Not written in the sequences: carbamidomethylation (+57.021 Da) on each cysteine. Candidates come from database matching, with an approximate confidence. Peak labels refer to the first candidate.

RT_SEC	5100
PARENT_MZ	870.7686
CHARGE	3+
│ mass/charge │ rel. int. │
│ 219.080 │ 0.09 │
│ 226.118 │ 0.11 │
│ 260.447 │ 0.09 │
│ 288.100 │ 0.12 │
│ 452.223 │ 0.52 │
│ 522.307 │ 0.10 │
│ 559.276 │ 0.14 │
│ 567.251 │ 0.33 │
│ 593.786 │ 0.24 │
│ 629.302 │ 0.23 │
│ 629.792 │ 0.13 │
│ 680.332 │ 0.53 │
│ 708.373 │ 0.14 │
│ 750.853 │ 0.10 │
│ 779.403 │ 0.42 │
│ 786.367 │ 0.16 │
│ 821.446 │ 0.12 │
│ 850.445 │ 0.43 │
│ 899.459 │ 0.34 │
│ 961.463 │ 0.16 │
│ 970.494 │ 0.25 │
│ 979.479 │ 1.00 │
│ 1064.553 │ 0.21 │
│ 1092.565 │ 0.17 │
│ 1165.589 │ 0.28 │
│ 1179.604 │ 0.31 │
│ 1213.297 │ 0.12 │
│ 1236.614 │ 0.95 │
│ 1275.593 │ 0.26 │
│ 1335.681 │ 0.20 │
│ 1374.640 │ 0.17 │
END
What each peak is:
979.479,y8
1236.614,y11
680.332,y5
452.223,y3
850.445,y7
779.403,y6
899.459,b7
567.251,y4
1179.604,y10
1275.593,b11
970.494,b8
593.786,b10-18^2+
629.302,b11-18^2+
1335.681,y12
1092.565,y9
961.463,y8-18
786.367,b6
559.276,b9^2+
629.792,b11-17^2+
750.853,b14-18^2+
219.080,int. AM[Oxidation]
Best match: KLWDQDIAM[Oxidation]SAVGSIEAVLDYNR
Confidence: 99%
Mods: oxidation on M9; Error: +1.7 ppm; Bond coverage: 14 of 22; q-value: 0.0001; From protein: mitochondrial processing peptidase (ASPBRDRAFT_52481, A0A1L9URW4); Position in protein: 762-784; Protein's organism: Aspergillus brasiliensis; Measured neutral mass: 2609.284 Da; Order not fixed by the main ion series: K1-D6, S10-A11, Y21-R23

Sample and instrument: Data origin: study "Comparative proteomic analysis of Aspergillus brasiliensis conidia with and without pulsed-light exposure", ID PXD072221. The sample was obtained from Aspergillus brasiliensis CBS 101740. Sample details: strain: CBS 101740; material: conidia; treatment: untreated control; dose: 0 J/cm2. Peptides were generated by digestion with trypsin. The experiment used Q Exactive HF as its mass spectrometer.